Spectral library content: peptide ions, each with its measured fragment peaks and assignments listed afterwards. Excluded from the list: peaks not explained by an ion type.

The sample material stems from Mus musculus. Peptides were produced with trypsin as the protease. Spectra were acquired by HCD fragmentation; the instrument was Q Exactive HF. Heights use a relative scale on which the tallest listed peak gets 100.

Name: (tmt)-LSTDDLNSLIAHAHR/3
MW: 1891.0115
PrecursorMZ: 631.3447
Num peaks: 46
158.0925 5 y1-NH3
173.1287 4 int. SL-CO
174.0876 2 int. NS-CO
175.1191 33 y1
181.1084 5 int. AH-CO
184.0720 6 int. NS-H2O
201.1238 4 int. SL
202.0824 3 int. NS
209.1034 20 int. AH
228.1346 1 int. LN
230.1705 15 cleaved tag
231.0613 1 int. DD
260.6407 1 y4(2+)
280.1405 6 int. AHA
295.1515 10 y2-NH3
297.1559 3 int. LNS-H2O
312.1780 8 y2
315.1659 3 int. LNS
315.2596 4 a1
322.1877 5 int. IAH
343.2537 12 b1
366.1886 8 y3-NH3
383.2150 17 y3
393.2246 4 int. IAHA
417.1992 3 int. AHAH
430.2863 9 b2
503.2475 4 y4-NH3
513.3240 3 b3-H2O
520.2742 18 y4
531.3358 5 b3
574.2848 4 y5-NH3
591.3112 30 y5
646.3619 21 b4
687.3674 1 y6-NH3
704.3955 23 y6
743.3770 3 b5-H2O
761.3889 100 b5
817.4787 5 y7
874.4726 18 b6
904.5137 5 y8
960.5164 1 a7
988.5158 8 b7
1018.5531 3 y9
1047.5532 2 a8
1057.5383 8 b8-H2O
1075.5479 6 b8
Conf.: very high, 99%

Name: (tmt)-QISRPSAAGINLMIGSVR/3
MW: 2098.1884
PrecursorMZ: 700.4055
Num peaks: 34
158.0925 22 y1-NH3
175.1191 88 y1
200.1032 8 int. AAG
230.1705 100 cleaved tag
238.1183 5 int. PSA-H2O
256.1296 6 int. PSA
257.1609 10 y2-NH3
258.1443 5 int. IGS
285.1557 7 int. GIN
358.2282 38 b1
401.2146 7 y4-NH3
418.2404 20 y4
443.3176 6 a2
471.3134 29 b2
514.2986 8 y5-NH3
531.3251 23 y5
549.3168 17 b9(2+)
558.3451 8 b3
605.8578 6 b10(2+)
662.3663 28 y6
662.8807 60 b11(2+)
697.4211 22 b4-NH3
719.4224 17 b12(2+)
775.4493 10 y7
881.5066 8 b6-NH3
889.4915 25 y8
952.5365 6 b7-NH3
1059.5975 20 y10
1080.5952 10 b9-NH3
1130.6327 10 y11
1201.6683 6 y12
1324.7560 6 b11
1385.7551 41 y14
1611.8700 5 y16-NH3
Conf.: very high, 99%

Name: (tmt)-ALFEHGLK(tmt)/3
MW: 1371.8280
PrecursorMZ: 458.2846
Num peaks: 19
120.0811 45 imm. F
195.0880 13 int. HG
230.1703 76 cleaved tag
261.1584 3 int. LF
273.2124 12 a1
301.2069 70 b1
342.2234 4 y4(2+)
376.2749 63 y1
386.2964 20 a2
414.2332 4 b5(2+)
414.2910 100 b2
442.7452 3 b6(2+)
489.3599 22 y2
533.3651 24 a3
546.3814 88 y3
561.3599 75 b3
662.4075 19 a4
683.4442 6 y4
690.4026 64 b4
Conf.: very high, 99%

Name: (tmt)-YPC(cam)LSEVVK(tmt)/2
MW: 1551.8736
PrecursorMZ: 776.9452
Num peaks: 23
133.0431 1 imm. C(cam)
136.0760 1 imm. Y
230.1705 100 cleaved tag
316.1498 1 int. SEV
365.2383 23 a1
371.1756 8 int. PC(cam)L
376.2753 25 y1
393.2332 23 b1
458.2073 1 int. PC(cam)LS
475.3444 15 y2
574.4129 6 y3
587.2496 4 int. PC(cam)LSE
650.3173 4 b3
686.3148 3 int. PC(cam)LSEV
703.4554 1 y4
790.4877 7 y5
850.4334 2 b5
903.5717 1 y6
951.4805 1 a6
979.4741 6 b6
1063.6046 1 y7
1078.5439 4 b7
1160.6565 10 y8
Conf.: very high, 99%